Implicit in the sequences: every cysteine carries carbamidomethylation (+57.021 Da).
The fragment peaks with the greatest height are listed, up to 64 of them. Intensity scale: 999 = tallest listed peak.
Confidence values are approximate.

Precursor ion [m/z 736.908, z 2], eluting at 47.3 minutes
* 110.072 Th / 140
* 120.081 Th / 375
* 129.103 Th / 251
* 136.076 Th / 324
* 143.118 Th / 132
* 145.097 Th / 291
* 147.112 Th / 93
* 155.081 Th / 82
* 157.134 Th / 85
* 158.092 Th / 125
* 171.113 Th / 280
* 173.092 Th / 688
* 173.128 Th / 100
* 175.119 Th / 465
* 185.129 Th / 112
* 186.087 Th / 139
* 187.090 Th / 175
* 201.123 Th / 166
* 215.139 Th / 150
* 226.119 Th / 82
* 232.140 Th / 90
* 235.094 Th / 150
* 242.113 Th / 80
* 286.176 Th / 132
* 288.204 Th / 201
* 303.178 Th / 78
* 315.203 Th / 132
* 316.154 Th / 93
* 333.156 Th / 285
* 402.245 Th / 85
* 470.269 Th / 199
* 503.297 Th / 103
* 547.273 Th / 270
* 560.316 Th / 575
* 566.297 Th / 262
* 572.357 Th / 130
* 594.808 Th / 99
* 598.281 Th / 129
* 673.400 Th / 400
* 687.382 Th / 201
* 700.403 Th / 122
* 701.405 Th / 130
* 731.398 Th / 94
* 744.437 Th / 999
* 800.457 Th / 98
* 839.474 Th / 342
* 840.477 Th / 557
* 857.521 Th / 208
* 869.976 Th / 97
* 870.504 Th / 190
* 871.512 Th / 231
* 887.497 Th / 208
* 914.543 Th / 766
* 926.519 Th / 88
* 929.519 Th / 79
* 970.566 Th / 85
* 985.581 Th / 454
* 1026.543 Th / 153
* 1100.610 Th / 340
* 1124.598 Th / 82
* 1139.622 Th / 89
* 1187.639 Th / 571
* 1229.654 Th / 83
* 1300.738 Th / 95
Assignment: TALSDAGIALGTVQR
Est. probability: 99%
Elemental formula: C62H109N19O22 | Calculated monoisotopic mass: 1471.7995 Da | Explained intensity: 52% | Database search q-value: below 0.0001 | Source protein: Mechanosensitive ion channel protein (FRAAL1849, Q0RPN1) | Protein's organism: Frankia alni | Precursor neutral mass: 1471.801 Da | Residues the ladder does not order: T1-A2
Fragment annotation:
744.437	y7
914.543	y9
173.092	b2
560.316	y5
1187.639	y12
175.119	y1
985.581	y10
673.400	y6
1100.610	y11
145.097	a2
171.113	int GI
857.521	y8
201.123	int LS
286.176	b3
143.118	int GI-CO
598.281	b7-H2O
158.092	y1-NH3
185.129	int AL
503.297	y4
173.128	int LS-CO
402.245	y3
157.134	int AL-CO
155.081	b2-H2O
303.178	y2

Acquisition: The sample material stems from Frankia alni ACN14a. Sample details: strain: ACN14a. Proteolysis: trypsin. Data were collected on Q Exactive.